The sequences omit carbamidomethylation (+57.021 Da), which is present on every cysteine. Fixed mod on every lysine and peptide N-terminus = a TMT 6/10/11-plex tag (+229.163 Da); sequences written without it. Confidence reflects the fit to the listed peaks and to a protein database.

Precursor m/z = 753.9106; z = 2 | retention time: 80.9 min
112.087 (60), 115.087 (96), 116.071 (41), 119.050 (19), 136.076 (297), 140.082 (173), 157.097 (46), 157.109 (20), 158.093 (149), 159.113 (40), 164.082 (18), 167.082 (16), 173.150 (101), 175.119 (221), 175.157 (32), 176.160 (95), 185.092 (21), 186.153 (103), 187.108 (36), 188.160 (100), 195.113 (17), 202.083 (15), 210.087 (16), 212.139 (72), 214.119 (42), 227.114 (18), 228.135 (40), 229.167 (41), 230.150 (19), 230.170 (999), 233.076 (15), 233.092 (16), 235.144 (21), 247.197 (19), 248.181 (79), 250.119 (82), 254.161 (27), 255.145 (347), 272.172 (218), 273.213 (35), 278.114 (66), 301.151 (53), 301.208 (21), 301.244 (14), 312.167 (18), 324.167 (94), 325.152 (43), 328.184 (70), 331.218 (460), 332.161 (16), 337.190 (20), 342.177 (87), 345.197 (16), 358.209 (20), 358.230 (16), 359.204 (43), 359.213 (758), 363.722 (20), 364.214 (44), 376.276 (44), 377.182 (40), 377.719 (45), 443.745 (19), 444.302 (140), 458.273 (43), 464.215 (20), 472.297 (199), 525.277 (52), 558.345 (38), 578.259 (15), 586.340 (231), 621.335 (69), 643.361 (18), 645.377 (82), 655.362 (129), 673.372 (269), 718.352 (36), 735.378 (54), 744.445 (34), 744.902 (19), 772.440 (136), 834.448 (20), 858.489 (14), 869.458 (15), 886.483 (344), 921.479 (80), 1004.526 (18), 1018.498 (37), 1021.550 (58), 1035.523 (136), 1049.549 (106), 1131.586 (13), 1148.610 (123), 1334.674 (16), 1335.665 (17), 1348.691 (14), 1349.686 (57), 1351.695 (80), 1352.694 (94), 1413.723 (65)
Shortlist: {"EINSVNYVSPR": "99%"}
Modifications: only the fixed ones
Monoisotopic mass: 1505.8041 Da
Precursor error: +1.7 ppm
Share of listed intensity explained: 76%
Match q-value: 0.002
Residues the ladder does not order: none
Peak assignments:
y1 175.119
y2 272.172
y3 359.204
y4 458.273
y5 621.335
y6 735.378
y7 834.448
y8 921.479
y9 1035.523
b1 359.213
b2 472.297
b3 586.340
b4 673.372
b5 772.440
b6 886.483
b7 1049.549
b8 1148.610
y1-H2O 157.109
y1-NH3 158.093
y2-H2O 254.161
y2-NH3 255.145
y3-NH3 342.177
y6-NH3 718.352
y9-NH3 1018.498
b4-H2O 655.362
b6-NH3 869.458
b8-NH3 1131.586
a1 331.218
a2 444.302
a3 558.345
a4 645.377
a5 744.445
a6 858.489
a7 1021.550
prec-H2O++ 744.902
internal SP-CO 157.097
internal SV-CO 159.113
internal SP-H2O 167.082
internal SP 185.092
internal SV 187.108
internal NS 202.083
internal VN 214.119
internal IN 228.135
internal NY-CO 250.119
internal NY 278.114
internal NSV 301.151
internal VNY 377.182
internal SVNY 464.215
Imm-R-NH3 112.087
Imm-Y 136.076
whole tag 230.170

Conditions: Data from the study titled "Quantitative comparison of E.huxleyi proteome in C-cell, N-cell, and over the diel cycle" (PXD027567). The biological material was derived from Emiliania huxleyi. The peptides come from proteins digested with trypsin. Mass spectrometer: Q Exactive HF. Fragmentation method: HCD.